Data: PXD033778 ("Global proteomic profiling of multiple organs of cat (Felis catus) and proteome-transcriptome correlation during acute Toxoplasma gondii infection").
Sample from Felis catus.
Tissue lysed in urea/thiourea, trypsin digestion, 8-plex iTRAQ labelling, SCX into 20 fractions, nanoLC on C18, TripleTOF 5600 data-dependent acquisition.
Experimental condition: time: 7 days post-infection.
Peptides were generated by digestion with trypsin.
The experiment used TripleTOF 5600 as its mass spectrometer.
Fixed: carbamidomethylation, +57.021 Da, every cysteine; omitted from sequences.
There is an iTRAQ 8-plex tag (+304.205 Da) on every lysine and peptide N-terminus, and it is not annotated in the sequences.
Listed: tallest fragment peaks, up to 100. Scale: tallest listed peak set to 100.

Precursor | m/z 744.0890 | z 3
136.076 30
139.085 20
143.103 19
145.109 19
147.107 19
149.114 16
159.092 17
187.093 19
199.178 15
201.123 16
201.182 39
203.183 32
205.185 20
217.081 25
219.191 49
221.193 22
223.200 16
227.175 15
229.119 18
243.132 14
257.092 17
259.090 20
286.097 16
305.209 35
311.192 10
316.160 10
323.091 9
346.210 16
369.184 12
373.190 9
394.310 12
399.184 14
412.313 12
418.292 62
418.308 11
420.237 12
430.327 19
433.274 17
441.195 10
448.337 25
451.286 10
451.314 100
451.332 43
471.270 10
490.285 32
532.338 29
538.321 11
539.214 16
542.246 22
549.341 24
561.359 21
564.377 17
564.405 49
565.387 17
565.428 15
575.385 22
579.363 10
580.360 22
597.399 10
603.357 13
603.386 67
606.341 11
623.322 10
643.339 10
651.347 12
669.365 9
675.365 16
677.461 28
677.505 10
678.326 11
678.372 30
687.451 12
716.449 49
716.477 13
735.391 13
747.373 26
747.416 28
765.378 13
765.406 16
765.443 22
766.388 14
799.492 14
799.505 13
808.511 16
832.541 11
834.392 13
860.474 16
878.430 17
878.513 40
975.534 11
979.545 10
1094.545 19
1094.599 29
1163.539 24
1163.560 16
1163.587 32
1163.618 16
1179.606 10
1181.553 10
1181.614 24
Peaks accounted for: y1 at 451.314, y2 at 564.405, y4 at 808.511, b1 at 418.292, b2 at 549.341, b3 at 678.372, b4 at 765.406, b5 at 878.513, b6 at 979.545, b8 at 1181.614, b5-H2O at 860.474, b8-H2O at 1163.587, internal LQM at 373.190
Best hit: LMESITDSLQMLIK
Confidence in the match: confident, 99%
Other candidates: nothing close
Theoretical neutral mass: 2229.2574 Da
Precursor mass error: -5.5 ppm
Explained intensity: 21%
Bonds covered: 10 of 13
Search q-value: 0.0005
From protein: PDZ domain-containing protein (SYNPO2, A0ABI7XM53)
Position in protein: 72-85
Species: Felis catus
Neutral mass: 2229.245 Da
Stretches of unproven order: D7-S8, L9-Q10, M11-L12